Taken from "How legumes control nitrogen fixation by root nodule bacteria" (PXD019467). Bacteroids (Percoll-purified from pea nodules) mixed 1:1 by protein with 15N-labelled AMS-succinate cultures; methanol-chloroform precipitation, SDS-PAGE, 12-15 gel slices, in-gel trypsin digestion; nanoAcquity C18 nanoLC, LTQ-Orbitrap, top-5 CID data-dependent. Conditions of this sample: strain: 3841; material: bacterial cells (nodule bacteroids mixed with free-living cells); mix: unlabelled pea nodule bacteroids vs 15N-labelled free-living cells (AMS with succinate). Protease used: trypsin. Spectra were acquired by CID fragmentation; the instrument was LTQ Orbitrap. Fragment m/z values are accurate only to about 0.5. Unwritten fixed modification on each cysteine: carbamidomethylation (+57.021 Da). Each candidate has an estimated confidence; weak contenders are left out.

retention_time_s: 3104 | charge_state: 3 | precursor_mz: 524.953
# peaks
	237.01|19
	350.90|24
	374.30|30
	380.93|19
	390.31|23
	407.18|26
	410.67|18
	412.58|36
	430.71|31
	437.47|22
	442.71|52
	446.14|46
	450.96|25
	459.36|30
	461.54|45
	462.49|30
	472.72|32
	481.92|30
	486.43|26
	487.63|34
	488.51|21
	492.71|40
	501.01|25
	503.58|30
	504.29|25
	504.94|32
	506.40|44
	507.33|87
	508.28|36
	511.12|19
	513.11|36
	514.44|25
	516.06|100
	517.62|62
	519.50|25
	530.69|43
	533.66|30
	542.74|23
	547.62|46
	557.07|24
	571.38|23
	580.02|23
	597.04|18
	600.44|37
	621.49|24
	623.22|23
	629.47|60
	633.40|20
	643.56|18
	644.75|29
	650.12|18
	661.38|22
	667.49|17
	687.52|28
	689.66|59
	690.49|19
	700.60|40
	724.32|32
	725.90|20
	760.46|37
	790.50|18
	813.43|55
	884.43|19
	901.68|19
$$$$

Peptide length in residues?
It has 15 residues.

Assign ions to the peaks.
374.30	y4
503.58	y5 +E
689.66	y6 +W
760.46	y7 +A
380.93	y7²⁺
437.47	y8²⁺ +L
643.56	y12²⁺
700.60	b7
350.90	b7²⁺
600.44	b11²⁺
486.43	y5-NH3
690.49	y6 M+1

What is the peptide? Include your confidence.
SAEEIVALAWEGVAK, probable

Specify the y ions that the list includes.
y4, y5, y6, y7, y8 and y12.

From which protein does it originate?
Probable branched-chain-amino-acid aminotransferase (ilvE, Q1MJN7), residues 75 to 89.

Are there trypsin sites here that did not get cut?
No missed cleavages.

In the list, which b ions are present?
b7 and b11.